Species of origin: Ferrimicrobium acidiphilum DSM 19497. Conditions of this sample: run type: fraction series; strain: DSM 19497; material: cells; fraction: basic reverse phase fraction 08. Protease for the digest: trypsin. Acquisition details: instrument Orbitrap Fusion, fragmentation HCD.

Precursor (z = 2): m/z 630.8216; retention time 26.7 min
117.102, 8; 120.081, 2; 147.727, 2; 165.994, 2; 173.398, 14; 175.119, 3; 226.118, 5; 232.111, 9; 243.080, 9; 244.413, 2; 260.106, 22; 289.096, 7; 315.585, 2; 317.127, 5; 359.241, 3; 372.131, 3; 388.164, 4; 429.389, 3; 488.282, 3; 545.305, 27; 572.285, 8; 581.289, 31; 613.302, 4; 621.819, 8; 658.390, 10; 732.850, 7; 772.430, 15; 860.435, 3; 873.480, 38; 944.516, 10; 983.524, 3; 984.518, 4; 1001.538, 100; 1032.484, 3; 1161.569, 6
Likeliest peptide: VC[Carbamidomethyl]GATNLGEALR [high, 99%]
Modified residues: carbamidomethylation on C2 | Explained intensity: 82% | Taxon: Ferrimicrobium acidiphilum
Assignments: 175.119 (y1) | 232.111 (a2) | 260.106 (b2) | 289.096 (C[Carbamidomethyl]GA internal) | 317.127 (b3) | 359.241 (y3) | 388.164 (b4) | 488.282 (y4) | 545.305 (y5) | 572.285 (y11-H2O^2) | 581.289 (y11^2) | 621.819 (p-H2O^2) | 658.390 (y6) | 772.430 (y7) | 873.480 (y8) | 944.516 (y9) | 983.524 (y10-H2O) | 984.518 (y10-NH3) | 1001.538 (y10) | 1161.569 (y11)